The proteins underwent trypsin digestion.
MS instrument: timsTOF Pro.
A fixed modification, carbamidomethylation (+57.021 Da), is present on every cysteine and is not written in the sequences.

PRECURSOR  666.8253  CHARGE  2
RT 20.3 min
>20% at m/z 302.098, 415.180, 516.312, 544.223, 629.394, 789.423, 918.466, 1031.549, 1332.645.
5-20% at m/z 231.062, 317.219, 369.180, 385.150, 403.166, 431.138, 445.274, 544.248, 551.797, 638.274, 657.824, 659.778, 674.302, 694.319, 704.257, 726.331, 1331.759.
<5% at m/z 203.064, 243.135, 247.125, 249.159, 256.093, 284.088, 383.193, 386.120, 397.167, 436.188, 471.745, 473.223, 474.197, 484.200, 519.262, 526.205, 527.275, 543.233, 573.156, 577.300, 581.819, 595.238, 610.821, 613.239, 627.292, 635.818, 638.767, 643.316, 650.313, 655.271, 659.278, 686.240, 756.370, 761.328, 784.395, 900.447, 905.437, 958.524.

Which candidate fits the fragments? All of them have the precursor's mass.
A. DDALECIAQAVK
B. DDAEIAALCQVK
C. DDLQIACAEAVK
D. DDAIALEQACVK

The answer is A. b and y ion matches: 13 for A, 7 for B, 3 for C and 6 for D.

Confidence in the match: confident, 99%
Fragment annotation: y3 = 317.22, y4 = 445.27, y5 = 516.31, y6 = 629.39, y7 = 789.42, y8 = 918.47, y9 = 1031.55, y10++ = 551.80, b2 = 231.06, b3 = 302.10, b4 = 415.18, b5 = 544.22, b6 = 704.26, y8-H2O = 900.45, b3-H2O = 284.09, b4-H2O = 397.17, b5-H2O = 526.21, b6-H2O = 686.24, a2 = 203.06, prec-H2O++ = 657.82, prec = 1332.65, internal LE = 243.14, internal ALEC = 474.20